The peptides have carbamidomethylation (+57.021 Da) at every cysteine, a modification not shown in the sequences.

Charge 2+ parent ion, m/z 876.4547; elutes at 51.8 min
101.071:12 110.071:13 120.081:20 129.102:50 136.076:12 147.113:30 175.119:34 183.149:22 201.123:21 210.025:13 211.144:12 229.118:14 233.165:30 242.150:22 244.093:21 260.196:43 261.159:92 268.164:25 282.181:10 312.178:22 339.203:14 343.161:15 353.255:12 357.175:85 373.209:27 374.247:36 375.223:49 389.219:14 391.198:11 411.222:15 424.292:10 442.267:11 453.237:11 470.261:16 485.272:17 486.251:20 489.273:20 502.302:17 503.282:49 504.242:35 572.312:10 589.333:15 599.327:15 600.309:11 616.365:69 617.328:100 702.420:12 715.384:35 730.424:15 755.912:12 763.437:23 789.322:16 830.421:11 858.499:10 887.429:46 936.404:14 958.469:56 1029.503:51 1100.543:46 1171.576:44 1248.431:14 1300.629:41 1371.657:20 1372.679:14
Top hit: LGPLAEAAAAGDGAAAAGAAR (confidence 99%)
Mods: none
Calculated monoisotopic mass: 1750.8962 Da
Error: -0.8 ppm
Matched intensity: 28%
Source protein: Striatin (STRN, O43815)
Position in protein: 24-44
Organism: Homo sapiens
Measured neutral mass: 1750.895 Da
Order not shown by the fragments: L1-P3, G13-A20
Assignments: [(175.119, "y(1)"), (244.093, "internal AGD"), (268.164, "b(3)"), (282.181, "internal PLA"), (339.203, "internal GPLA"), (343.161, "internal AEAA"), (411.222, "internal PLAE"), (715.384, "y(9)"), (830.421, "y(10)"), (887.429, "y(11)"), (958.469, "y(12)"), (1029.503, "y(13)"), (1100.543, "y(14)"), (1171.576, "y(15)"), (1300.629, "y(16)"), (1371.657, "y(17)")]

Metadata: Sample from Homo sapiens. Experimental condition: material: liver tissue; method: LC-MS/MS, Q Exactive HF. Dissociation method: HCD.